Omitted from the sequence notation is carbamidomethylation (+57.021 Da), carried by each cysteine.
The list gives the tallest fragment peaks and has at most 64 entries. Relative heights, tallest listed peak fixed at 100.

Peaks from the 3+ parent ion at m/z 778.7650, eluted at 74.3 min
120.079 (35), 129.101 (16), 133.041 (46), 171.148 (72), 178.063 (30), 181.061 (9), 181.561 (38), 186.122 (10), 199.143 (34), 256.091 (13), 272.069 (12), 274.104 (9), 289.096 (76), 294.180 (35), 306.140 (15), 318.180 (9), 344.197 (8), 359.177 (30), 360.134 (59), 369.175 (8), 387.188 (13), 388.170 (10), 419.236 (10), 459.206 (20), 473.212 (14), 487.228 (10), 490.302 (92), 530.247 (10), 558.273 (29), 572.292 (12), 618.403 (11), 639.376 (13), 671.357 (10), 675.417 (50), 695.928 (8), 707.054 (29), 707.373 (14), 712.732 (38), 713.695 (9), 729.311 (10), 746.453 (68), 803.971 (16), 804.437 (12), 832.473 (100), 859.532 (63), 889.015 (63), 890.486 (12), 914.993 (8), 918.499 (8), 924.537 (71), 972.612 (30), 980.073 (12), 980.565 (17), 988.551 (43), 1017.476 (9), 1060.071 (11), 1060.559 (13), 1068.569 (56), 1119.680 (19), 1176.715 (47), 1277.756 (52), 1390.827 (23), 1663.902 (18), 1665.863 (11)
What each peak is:
294.180: y2
490.302: y4
618.403: y5
675.417: y6
746.453: y7
859.532: y8
972.612: y9
1119.680: y10
1176.715: y11
1277.756: y12
639.376: y12++
1390.827: y13
695.928: y13++
803.971: y15++
832.473: y16++
889.015: y17++
924.537: y18++
988.551: y19++
1068.569: y20++
199.143: b2
359.177: b3
487.228: b4
558.273: b5
671.357: b6
129.101: y1-H2O
1060.071: y20-NH3++
171.148: a2
186.122: GK internal
256.091: GSE-H2O internal
274.104: GSE internal
289.096: CQ internal
318.180: GFL internal
344.197: PVF internal
360.134: CQA internal
387.188: LGSE internal
120.079: imm. F
133.041: imm. C(cam)
Ranked matches: {"VVCQALGSEITGFLLAGKPVFK": "99%"}
Mods: only the fixed ones | Formula: C108H176N26O29S | Error: -3.7 ppm | Bonds covered: 17 of 21 | Taxon: Homo sapiens | Measured neutral mass: 2333.273 Da

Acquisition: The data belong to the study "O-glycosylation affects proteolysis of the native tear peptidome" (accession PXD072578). The biological material was derived from Homo sapiens. Tear proteins reduced (DTT) and alkylated (IAA), passed through 10 kDa filter; filtrate peptides desalted on Strata-X SPE; nanoLC on Ultimate3000 with Orbitrap Eclipse, HCD-product-dependent ETD/EThcD; Byonic search. Conditions of this sample: material: tear fluid; extract: endogenous peptides (10 kDa filtrate). No enzymatic digestion preceded the measurement of these peptides. Instrument: Orbitrap Eclipse; fragmentation: HCD.